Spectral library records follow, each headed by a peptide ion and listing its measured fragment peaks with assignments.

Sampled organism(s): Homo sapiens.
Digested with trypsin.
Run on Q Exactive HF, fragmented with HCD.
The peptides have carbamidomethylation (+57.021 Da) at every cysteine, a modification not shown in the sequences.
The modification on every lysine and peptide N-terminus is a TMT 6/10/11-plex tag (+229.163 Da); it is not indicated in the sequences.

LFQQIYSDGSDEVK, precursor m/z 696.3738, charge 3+
[110.0715,209], [119.0493,470], [120.0810,1142] = immonium F, [136.0726,162], [136.0757,6249] = immonium Y
[136.0788,156], [145.0606,216] = GS internal, [157.0608,462], [173.0557,351] = DG internal, [173.1495,242]
[175.0712,256] = SD-CO internal, [183.1127,245], [185.0557,485] = SD-H2O internal, [185.1271,224], [186.1527,198]
[188.1595,231], [196.0715,149], [196.1444,147], [197.1285,373], [201.1231,145]
[203.0661,865] = SD internal, [214.0822,141], [217.0819,260] = DE-CO internal, [222.1570,145], [223.1078,349] = YS-CO internal
[224.0666,148], [230.1702,3772] = whole tag, [230.1764,589], [233.0918,159] = YS-H2O internal, [240.0977,696]
[242.0768,565] = SDG-H2O internal, [245.0768,627] = DE internal, [246.1164,162], [248.1805,219], [249.1596,287]
[251.1022,242] = YS internal, [257.1241,155] = QQ internal, [260.0874,581] = SDG internal, [276.1343,270] = FQ internal, [295.6967,251]
[304.3710,157], [309.6940,1120], [311.0983,240], [314.0979,154] = SDE-H2O internal, [315.2589,776] = a1
[318.2072,204], [329.1096,154], [331.2541,315], [332.1078,165] = SDE internal, [342.2509,166]
[343.2538,3022] = b1, [348.1188,301], [357.1037,287], [359.2487,213] = y1-NH3, [371.1196,208]
[373.7234,267], [375.2722,324], [376.2754,6860] = y1, [384.2961,179], [387.1663,144]
[394.2156,142], [430.2654,182], [441.3174,160], [444.1357,148], [462.3271,491] = a2
[474.3406,199], [475.3439,3813] = y2, [489.3189,195], [490.3224,4985] = b2, [507.3493,1889]
[586.3763,801] = y3-H2O, [590.3868,951] = a3, [604.3867,2154] = y3, [612.8382,149], [617.3807,235]
[618.3507,151], [618.3810,6215] = b3, [635.4076,1924], [664.3771,167], [702.4499,254]
[718.4447,2522] = a4, [719.4130,1382] = y4, [729.4126,272] = b4-NH3, [745.4356,429], [746.4394,9999] = b4
[806.4444,590] = y5, [814.5017,319], [815.5338,210], [831.5291,962] = a5, [839.4828,166]
[842.4963,229] = b5-NH3, [845.4559,228] = y6-H2O, [859.5237,2502] = b5, [863.4671,1354] = y6, [978.4944,460] = y7
[994.5928,254] = a6, [1022.5884,439] = b6, [1047.5145,316] = y8-H2O, [1065.5264,778] = y8, [1228.5863,322] = y9
P(correct): 99%

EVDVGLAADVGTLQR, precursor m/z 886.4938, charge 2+
[110.0716,566], [112.0873,492] = immonium R-NH3, [115.0870,430], [116.0709,652], [136.0758,1049]
[138.0551,1180], [141.1023,673], [155.0816,358], [158.0926,744] = y1-NH3, [159.0765,441] = GT internal
[159.0918,944], [169.0972,1159], [171.0764,360], [171.1128,371] = GL internal, [173.1497,823]
[175.1191,3478] = y1, [176.1597,392], [186.1530,900], [187.1079,435] = VD-CO internal, [187.1442,369]
[188.1598,843], [195.1130,515], [199.0715,618], [212.1031,471], [215.1029,359] = VD internal
[226.1188,613], [229.1669,379], [230.1704,9675] = whole tag, [230.1766,1478], [240.1342,682] = VGT-H2O internal
[242.1500,651] = LQ internal, [254.1499,381], [258.1086,746] = AAD internal, [258.1451,495] = VGT internal, [266.1498,809]
[268.1403,512], [269.1246,645], [286.1511,1336] = y2-NH3, [303.1778,518] = y2, [309.1918,391]
[331.2176,3304] = a1, [337.1870,718], [343.2543,371], [345.1963,482], [359.2126,5937] = b1
[371.1932,416] = VDVG internal, [376.2758,1784], [382.2083,624], [384.2967,344], [399.2352,427] = y3-NH3
[421.7445,739], [430.2863,1125] = a2, [433.2973,1246], [456.3382,375], [457.2635,492]
[458.2811,1855] = b2, [459.2400,1065], [490.3188,764], [501.3232,630], [544.3297,591]
[557.3058,405] = y5-NH3, [572.3259,957], [573.3083,9999] = b3, [574.3336,870] = y5, [600.3563,474]
[618.3809,394], [629.3458,516], [629.3755,452], [644.3813,468] = a4, [645.3761,422]
[655.3618,793], [672.3764,1773] = b4, [673.3714,1610], [673.3997,9280] = y6, [713.4396,880]
[729.3983,4217] = b5, [747.4209,481], [758.4611,379], [760.4396,757], [768.4470,378]
[786.4553,1100], [788.4265,632] = y7, [814.4873,959] = a6, [842.4827,2560] = b6, [859.4629,501] = y8
[876.5047,453], [913.5204,1558] = b7, [930.5016,984] = y9, [984.5580,696] = b8, [1004.5633,443]
[1043.5845,595] = y10, [1099.5835,2993] = b9, [1100.6044,2179] = y11, [1199.6744,3709] = y12, [1314.7008,830] = y13
[1413.7709,1086] = y14, [1599.8409,426], [1613.8535,844], [1614.8524,1106], [1617.8604,1171]
P(correct): 99%